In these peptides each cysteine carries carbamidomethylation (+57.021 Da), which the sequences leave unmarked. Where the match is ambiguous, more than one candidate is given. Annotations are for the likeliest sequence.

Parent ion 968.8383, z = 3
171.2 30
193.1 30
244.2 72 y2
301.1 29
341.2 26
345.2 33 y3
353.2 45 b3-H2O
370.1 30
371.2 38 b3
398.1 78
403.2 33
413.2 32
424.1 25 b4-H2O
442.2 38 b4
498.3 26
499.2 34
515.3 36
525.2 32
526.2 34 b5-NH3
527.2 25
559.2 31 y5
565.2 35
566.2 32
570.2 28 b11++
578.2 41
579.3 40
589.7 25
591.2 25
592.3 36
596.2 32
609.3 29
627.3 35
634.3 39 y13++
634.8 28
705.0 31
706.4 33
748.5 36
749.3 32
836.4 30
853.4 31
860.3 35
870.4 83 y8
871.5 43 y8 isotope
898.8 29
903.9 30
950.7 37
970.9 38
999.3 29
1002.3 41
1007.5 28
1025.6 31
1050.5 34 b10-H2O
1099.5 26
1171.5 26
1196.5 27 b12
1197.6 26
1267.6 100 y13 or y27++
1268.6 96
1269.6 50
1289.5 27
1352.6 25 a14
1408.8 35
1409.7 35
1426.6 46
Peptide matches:
* EIQATASFYGAGIAVGTPGGGEPTITLTPK (prob. 90%)
Formula: C130H206N32O43
Mass error: +0.5 ppm
Intensity explained: 30%
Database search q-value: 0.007
Protein match: Carboxymethylenebutenolidase (Tery_2503, Q111W4)
Location: 142-171
Species: Trichodesmium erythraeum
Measured neutral mass: 2903.493 Da

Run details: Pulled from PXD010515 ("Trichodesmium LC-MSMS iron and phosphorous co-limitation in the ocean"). Sample species: Trichodesmium erythraeum IMS101. Experimental condition: strain: IMS101. Protein digestion was performed with trypsin. Instrument: Orbitrap Fusion. Fragment m/z values are accurate only to about 0.5.